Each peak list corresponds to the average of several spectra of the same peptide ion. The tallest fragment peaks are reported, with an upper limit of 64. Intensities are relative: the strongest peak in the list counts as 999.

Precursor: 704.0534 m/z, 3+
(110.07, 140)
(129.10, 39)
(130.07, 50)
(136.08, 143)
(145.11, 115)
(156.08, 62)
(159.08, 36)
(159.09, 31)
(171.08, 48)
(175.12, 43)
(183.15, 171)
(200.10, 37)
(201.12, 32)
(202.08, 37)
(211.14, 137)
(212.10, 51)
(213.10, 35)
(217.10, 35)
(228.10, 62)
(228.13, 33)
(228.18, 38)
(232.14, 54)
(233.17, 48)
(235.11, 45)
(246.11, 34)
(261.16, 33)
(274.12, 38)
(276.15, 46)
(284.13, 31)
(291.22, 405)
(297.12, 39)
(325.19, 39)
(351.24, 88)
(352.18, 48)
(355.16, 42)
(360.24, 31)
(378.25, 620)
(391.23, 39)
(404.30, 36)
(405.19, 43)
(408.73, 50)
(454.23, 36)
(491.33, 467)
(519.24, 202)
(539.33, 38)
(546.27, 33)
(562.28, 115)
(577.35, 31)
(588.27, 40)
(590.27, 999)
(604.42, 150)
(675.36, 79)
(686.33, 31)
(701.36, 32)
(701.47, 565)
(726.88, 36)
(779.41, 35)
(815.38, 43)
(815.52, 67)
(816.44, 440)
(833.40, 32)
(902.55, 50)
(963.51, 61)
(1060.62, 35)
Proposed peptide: [iTRAQ4plex]-MENAILFSGTSNPLLSK[iTRAQ4plex] (very high, 99%)
Modifications: an iTRAQ 4-plex tag on the N-terminus and an iTRAQ 4-plex tag on K17
Calculated monoisotopic mass: 2109.1384 Da
Ion assignments: 291.22 -> y1, 378.25 -> y2, 491.33 -> y3, 604.42 -> y4, 701.47 -> y5, 351.24 -> y5(2+), 815.52 -> y6, 902.55 -> y7, 1060.62 -> y9, 276.15 -> b1, 405.19 -> b2, 519.24 -> b3, 590.27 -> b4, 816.44 -> b6, 963.51 -> b7, 360.24 -> y2-H2O, 686.33 -> b5-NH3, 562.28 -> a4, 159.08 -> internal GT, 183.15 -> internal PL-CO, 201.12 -> internal LS, 202.08 -> internal SN, 211.14 -> internal PL, 212.10 -> internal NP, 217.10 -> internal FS-H2O, 228.10 -> internal SGT-H2O, 233.17 -> internal LF-CO, 235.11 -> internal FS, 246.11 -> internal SGT, 261.16 -> internal LF, 325.19 -> internal NPL, 145.11 -> cleaved tag

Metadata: The sample derives from Plasmodium falciparum. Fragment ions were generated by HCD.